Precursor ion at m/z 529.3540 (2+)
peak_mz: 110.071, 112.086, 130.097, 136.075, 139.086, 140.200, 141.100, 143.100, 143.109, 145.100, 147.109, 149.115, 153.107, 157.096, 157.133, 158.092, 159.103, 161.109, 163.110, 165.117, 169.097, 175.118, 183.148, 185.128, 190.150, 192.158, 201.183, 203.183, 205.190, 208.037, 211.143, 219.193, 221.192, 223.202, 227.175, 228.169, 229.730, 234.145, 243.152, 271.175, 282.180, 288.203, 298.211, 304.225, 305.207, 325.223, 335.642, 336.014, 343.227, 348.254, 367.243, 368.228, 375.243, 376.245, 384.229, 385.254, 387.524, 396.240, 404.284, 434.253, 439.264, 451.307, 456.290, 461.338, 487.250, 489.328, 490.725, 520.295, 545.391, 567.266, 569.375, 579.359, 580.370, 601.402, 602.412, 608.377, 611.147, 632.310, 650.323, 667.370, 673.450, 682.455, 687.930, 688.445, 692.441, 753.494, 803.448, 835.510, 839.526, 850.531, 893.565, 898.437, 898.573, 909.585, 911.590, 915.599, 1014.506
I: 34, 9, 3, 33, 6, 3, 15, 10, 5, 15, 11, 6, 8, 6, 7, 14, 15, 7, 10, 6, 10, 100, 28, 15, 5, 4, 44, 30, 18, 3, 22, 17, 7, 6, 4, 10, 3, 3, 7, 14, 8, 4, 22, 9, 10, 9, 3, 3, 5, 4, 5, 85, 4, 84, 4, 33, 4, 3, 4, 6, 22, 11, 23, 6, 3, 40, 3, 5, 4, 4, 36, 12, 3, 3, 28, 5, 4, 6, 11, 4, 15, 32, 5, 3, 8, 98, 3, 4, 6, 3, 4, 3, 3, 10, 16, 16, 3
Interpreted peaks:
112.086 → imm. R-NH3
158.092 → y1-NH3
175.118 → y1
271.175 → y2-NH3
282.180 → int. LAP
288.203 → y2
298.211 → int. ILA
348.254 → a1
367.243 → y3-H2O
368.228 → y3-NH3
376.245 → b1
385.254 → y3
439.264 → y4-NH3
456.290 → y4
461.338 → a2
489.328 → b2
569.375 → y5
602.412 → b3
673.450 → b4
682.455 → y6
Proposed peptide: [iTRAQ8plex]-AILAPLR (high); else [iTRAQ8plex]-AIIAPIR (very low)
I/L variants: identical fragment masses.
PTMs: an iTRAQ 8-plex tag on the N-terminus
Elemental formula: C42[13C]7H88N13[15N]O11
Theoretical neutral mass: 1056.6962 Da
Mass error: -2.6 ppm
Share of listed intensity explained: 43%
Cleavages seen: 6 of 6
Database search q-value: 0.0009
Observed mass: 1056.693 Da

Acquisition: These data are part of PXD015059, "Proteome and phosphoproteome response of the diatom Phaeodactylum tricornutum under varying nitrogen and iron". Organism of origin: Phaeodactylum tricornutum. Conditions of this sample: material: cells. Cleavage enzyme: trypsin. For these measurements the instrument was LTQ Orbitrap Velos.